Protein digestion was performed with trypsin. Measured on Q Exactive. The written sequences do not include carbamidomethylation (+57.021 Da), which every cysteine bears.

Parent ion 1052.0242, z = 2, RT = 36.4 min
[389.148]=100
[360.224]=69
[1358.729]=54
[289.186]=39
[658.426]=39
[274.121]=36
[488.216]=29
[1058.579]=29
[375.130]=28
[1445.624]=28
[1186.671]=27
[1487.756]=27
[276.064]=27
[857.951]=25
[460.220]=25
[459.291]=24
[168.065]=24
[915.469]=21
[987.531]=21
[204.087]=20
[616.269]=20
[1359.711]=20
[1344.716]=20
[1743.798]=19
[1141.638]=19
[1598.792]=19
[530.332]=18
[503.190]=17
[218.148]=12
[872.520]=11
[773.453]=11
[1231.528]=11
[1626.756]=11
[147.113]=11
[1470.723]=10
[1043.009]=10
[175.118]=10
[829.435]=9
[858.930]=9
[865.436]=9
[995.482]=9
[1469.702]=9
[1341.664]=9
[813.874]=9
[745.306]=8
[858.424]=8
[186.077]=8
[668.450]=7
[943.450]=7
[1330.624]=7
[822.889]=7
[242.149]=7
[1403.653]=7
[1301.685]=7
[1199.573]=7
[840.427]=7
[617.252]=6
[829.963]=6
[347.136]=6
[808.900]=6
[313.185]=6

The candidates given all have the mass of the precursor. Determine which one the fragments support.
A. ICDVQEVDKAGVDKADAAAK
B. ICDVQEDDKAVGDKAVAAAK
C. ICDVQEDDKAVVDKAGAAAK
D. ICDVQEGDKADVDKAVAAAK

Answer D: ICDVQEGDKADVDKAVAAAK.

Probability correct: 0.99
Fragment matches: 389.148 [b3], 360.224 [y4], 1358.729 [y14], 289.186 [y3], 658.426 [y7], 274.121 [b2], 488.216 [b4], 1058.579 [y11], 375.130 [internal CDV], 1445.624 [b13], 1186.671 [y12], 1487.756 [y15], 276.064 [internal CD], 857.951 [y17++], 460.220 [a4], 459.291 [y5], 915.469 [y18++], 987.531 [y10], 616.269 [b5], 1743.798 [b16], 1598.792 [y16-NH3], 530.332 [y6], 503.190 [internal CDVQ], 218.148 [y2], 872.520 [y9], 773.453 [y8], 1231.528 [b11], 1626.756 [b15-H2O], 147.113 [y1], 1470.723 [y15-NH3], 1043.009 [p-H2O++], 995.482 [y19++], 813.874 [b15-H2O++], 745.306 [b6], 943.450 [b18++], 822.889 [b15++], 242.149 [internal AVA], 1301.685 [y13], 313.185 [internal AVAA]